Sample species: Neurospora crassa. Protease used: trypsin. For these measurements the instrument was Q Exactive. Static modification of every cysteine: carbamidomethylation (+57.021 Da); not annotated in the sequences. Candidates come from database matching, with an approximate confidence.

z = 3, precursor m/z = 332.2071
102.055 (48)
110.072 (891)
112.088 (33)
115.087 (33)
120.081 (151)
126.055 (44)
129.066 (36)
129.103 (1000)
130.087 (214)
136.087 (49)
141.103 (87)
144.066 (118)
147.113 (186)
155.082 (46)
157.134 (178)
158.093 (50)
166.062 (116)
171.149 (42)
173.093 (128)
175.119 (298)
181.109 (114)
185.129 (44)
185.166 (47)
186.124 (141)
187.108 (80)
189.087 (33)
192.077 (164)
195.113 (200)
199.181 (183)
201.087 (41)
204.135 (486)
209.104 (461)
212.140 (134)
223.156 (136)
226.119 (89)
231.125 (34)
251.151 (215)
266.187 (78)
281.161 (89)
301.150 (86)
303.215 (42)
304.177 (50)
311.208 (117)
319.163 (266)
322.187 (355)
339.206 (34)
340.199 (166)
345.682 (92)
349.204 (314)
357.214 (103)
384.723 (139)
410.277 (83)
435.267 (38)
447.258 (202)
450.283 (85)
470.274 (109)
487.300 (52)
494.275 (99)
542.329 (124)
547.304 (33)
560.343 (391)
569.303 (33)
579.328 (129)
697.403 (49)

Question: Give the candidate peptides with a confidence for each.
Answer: ILAHLKDGK
Reliability: secure

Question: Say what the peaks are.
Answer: y1 at 147.113, y2 at 204.135, y3 at 319.163, y4 at 447.258, y5 at 560.343, y6 at 697.403, y6 2+ at 349.204, y7 2+ at 384.723, y1-H2O at 129.103, y1-NH3 at 130.087, y2-H2O at 186.124, y2-NH3 at 187.108, y3-H2O at 301.150, y5-H2O at 542.329, y6-H2O 2+ at 340.199, a2 at 199.181, LAH internal at 322.187, LKD internal at 357.214, AHLK internal at 450.283, HLKD internal at 494.275, imm. H at 110.072

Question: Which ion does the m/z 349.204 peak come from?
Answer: m/z 349.204 represents y6 2+, namely the last 6 residues (HLKDGK), charge 2+.

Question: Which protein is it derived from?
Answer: Obg-like ATPase 1 (NCU02044, Q7SF34), residues 192 to 200.

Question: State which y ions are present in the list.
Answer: y1, y2, y3, y4, y5, y6 and y7.